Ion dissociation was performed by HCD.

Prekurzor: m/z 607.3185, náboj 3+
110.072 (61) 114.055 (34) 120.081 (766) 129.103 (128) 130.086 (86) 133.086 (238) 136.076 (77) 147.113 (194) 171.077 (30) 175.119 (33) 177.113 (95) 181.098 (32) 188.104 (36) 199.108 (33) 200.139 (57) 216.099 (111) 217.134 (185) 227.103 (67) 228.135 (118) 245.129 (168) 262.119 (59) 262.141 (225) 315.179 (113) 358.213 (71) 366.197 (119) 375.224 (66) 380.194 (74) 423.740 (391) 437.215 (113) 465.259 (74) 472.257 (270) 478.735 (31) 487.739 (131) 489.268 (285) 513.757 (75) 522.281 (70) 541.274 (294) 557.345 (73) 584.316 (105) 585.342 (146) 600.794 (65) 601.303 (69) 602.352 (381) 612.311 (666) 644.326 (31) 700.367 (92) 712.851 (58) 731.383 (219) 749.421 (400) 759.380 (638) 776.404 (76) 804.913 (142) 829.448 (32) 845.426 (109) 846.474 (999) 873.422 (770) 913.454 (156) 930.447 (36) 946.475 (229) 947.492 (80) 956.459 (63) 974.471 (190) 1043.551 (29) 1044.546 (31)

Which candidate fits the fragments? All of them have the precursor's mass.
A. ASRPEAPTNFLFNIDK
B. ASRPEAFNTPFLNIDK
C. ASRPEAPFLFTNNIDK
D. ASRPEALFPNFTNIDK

The answer is B. Number of matched b and y ions: 8 for A, 17 for B, 7 for C and 7 for D.

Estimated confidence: 99%
Labelled peaks: {"120.081": "immonium F", "129.103": "y1-18", "130.086": "y1-17", "147.113": "y1", "181.098": "int(TP-18)", "188.104": "int(NT-28)", "199.108": "int(TP)", "200.139": "int(LN-28)", "216.099": "int(NT)", "217.134": "int(PF-28)", "227.103": "int(PE)", "228.135": "int(LN)", "245.129": "int(PF)", "262.119": "int(FN)", "262.141": "y2", "315.179": "b3", "358.213": "int(PFL)", "375.224": "y3", "380.194": "b7^2", "423.740": "y7^2", "437.215": "b8^2", "465.259": "y8-18^2", "472.257": "int(PFLN)", "478.735": "b9-18^2", "487.739": "b9^2", "489.268": "y4", "522.281": "y9-18^2", "541.274": "b5", "584.316": "a6", "585.342": "int(PFLNI)", "600.794": "b11-18^2", "602.352": "y5", "612.311": "b6", "700.367": "int(PFLNID)", "731.383": "a7", "749.421": "y6", "759.380": "b7", "829.448": "y7-17", "845.426": "a8", "846.474": "y7", "873.422": "b8", "946.475": "a9", "956.459": "b9-18", "974.471": "b9", "1043.551": "y9-18", "1044.546": "y9-17"}